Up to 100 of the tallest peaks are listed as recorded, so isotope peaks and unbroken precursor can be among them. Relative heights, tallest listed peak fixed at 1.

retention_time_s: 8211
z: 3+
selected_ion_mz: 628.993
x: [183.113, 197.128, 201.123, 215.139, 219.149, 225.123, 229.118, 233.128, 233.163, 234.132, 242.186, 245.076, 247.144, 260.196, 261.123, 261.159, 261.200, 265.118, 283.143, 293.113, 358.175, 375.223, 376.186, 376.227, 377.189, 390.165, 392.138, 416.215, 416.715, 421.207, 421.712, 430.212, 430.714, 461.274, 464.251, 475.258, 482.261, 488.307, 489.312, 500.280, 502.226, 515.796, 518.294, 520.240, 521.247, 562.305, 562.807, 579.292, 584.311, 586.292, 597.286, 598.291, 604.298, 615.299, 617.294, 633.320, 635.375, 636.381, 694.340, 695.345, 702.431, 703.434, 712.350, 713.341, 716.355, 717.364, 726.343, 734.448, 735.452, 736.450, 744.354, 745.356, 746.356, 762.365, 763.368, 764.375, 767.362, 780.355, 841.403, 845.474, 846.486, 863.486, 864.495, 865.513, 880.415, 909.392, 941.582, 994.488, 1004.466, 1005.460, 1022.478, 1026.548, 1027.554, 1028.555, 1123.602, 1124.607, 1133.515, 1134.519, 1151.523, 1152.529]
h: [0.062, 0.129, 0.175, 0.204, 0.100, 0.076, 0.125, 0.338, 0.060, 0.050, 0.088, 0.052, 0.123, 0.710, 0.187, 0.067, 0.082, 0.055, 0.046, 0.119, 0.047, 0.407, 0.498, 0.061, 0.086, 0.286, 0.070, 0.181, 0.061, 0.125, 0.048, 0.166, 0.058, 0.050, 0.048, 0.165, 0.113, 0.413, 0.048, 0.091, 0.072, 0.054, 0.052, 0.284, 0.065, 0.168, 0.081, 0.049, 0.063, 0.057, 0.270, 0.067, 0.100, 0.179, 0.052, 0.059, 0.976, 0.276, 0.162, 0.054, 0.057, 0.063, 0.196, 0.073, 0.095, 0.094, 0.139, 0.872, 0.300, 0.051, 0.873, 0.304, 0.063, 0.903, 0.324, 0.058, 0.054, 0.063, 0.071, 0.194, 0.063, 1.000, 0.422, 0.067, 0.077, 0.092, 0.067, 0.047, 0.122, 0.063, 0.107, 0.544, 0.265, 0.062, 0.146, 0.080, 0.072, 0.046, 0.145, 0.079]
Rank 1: ELKEDFPYEVFLDLK (high, 99%)
Modified residues: none
Formula: C90H133N17O27
Calculated mass: 1883.9557 Da
Share of listed intensity explained: 84%
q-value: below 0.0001
From protein: Orotidine 5'-phosphate decarboxylase (pyrF, O67520)
Residues: 50-64
Taxon: Aquifex aeolicus
Precursor neutral mass: 1883.957 Da
Stretches of unproven order: E1-D5, L14-K15
Identified fragments: internal EV-CO = 201.123, a2 = 215.139, internal VF-CO = 219.149, b2-H2O = 225.123, internal EV = 229.118, internal PY-CO = 233.128, internal FL-CO = 233.163, internal PY-CO 13C = 234.132, y2-H2O = 242.186, internal ED = 245.076, internal VF = 247.144, y2 = 260.196, internal PY = 261.123, internal FL = 261.159, y2 13C = 261.200, internal YE-CO = 265.118, internal YE = 293.113, internal EVF-H2O = 358.175, y3 = 375.223, internal EVF = 376.186, y3 13C = 376.227, internal EVF 13C = 377.189, internal PYE = 390.165, b7-H2O^2+ = 421.207, b7-H2O^2+ 13C = 421.712, b7^2+ = 430.212, b7^2+ 13C = 430.714, internal VFLD = 475.258, b4-H2O = 482.261, y4 = 488.307, y4 13C = 489.312, internal KEDF = 520.240, internal KEDF 13C = 521.247, y9^2+ = 562.305, y9^2+ 13C = 562.807, b5-H2O = 597.286, b5-H2O 13C = 598.291, b5 = 615.299, y5 = 635.375, y5 13C = 636.381, y6 = 734.448, y6 13C = 735.452, y6 13C2 = 736.450, b6-H2O = 744.354, b6-H2O 13C = 745.356, b6-H2O 13C2 = 746.356, b6 = 762.365, b6 13C = 763.368, b6 13C2 = 764.375, b7-H2O = 841.403, y7-H2O = 845.474, y7 = 863.486, y7 13C = 864.495, a8 = 994.488, b8-H2O = 1004.466, b8 = 1022.478, y8 = 1026.548, y8 13C = 1027.554, y8 13C2 = 1028.555, y9 = 1123.602, y9 13C = 1124.607, b9-H2O = 1133.515, b9-H2O 13C = 1134.519, b9 = 1151.523, b9 13C = 1152.529

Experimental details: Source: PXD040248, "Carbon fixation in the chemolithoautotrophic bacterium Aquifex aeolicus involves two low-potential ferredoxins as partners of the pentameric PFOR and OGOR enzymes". Sample from Aquifex aeolicus. The digesting enzyme was trypsin. Peptides were fragmented with HCD and the spectra were recorded on Q Exactive.